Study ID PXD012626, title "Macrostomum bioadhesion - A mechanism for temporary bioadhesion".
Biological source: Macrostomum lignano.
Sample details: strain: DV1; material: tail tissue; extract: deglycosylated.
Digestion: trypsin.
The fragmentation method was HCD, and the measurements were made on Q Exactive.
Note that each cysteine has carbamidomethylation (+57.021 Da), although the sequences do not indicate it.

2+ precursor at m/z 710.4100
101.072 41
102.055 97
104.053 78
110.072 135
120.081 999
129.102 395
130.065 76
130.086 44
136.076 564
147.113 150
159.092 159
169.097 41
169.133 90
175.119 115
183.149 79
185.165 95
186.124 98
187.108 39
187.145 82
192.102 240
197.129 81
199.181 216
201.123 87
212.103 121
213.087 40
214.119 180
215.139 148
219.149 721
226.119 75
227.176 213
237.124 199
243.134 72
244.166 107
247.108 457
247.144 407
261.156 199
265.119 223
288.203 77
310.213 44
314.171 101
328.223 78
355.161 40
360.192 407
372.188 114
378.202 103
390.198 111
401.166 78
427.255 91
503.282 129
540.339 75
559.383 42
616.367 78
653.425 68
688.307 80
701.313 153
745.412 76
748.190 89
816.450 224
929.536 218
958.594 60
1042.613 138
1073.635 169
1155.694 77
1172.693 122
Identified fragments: immonium E (102.06) | y1-H2O (129.10) | y1-NH3 (130.09) | immonium Y (136.08) | y1 (147.11) | a2 (237.12) | b2-H2O (247.11) | y2 (261.16) | b2 (265.12) | internal TLL-H2O (310.21) | internal LAE (314.17) | internal TLL (328.22) | b3-H2O (360.19) | y3-H2O (372.19) | b3 (378.20) | y3 (390.20) | internal LLAE (427.26) | y4 (503.28) | y5 (616.37) | y6 (745.41) | y7 (816.45) | y8 (929.54) | y9 (1042.61) | y10 (1155.69)
Top hit: YTLLLAELLENK
Chance of being right: 0.99
Modified residues: none
Formula: C66H110N14O20
Calculated monoisotopic mass: 1418.8021 Da
Precursor mass error: +2.4 ppm
Bond coverage: 10 of 11
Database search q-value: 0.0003
Precursor neutral mass: 1418.805 Da